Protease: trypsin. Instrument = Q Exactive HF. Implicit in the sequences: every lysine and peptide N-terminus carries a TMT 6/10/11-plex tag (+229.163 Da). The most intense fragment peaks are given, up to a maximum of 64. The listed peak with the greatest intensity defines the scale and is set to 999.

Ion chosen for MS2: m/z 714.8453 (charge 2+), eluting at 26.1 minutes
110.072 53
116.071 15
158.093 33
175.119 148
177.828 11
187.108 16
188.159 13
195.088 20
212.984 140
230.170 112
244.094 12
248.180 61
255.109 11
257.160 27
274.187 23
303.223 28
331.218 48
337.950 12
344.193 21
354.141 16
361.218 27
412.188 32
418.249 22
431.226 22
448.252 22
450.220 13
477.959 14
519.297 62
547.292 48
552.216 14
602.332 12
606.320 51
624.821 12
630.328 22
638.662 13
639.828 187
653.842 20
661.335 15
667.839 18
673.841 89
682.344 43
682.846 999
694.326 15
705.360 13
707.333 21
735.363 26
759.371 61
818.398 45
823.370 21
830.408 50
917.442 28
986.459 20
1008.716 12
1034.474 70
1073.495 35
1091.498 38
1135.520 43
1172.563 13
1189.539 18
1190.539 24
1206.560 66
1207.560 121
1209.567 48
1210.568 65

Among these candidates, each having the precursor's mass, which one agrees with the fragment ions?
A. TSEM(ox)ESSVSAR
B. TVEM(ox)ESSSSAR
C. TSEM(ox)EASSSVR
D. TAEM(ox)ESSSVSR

Candidate C. The counts of b and y ions that match are 9 for A, 2 for B, 11 for C and 4 for D.

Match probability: 0.99
Explained peaks: y1 at 175.119; y2 at 274.187; y3 at 361.218; y4 at 448.252; y6 at 606.320; y7 at 735.363; b1 at 331.218; b2 at 418.249; b3 at 547.292; b4 at 694.326; b5 at 823.370; y1-NH3 at 158.093; y2-NH3 at 257.160; y3-NH3 at 344.193; y4-NH3 at 431.226; y8-CH4SO at 818.398; y10-CH4SO at 1034.474; b4-CH4SO at 630.328; b5-CH4SO at 759.371; b6-CH4SO at 830.408; b7-CH4SO at 917.442; b9-CH4SO at 1091.498; a1 at 303.223; a3 at 519.297; prec-CH4SO++ at 682.846; tag ion at 230.170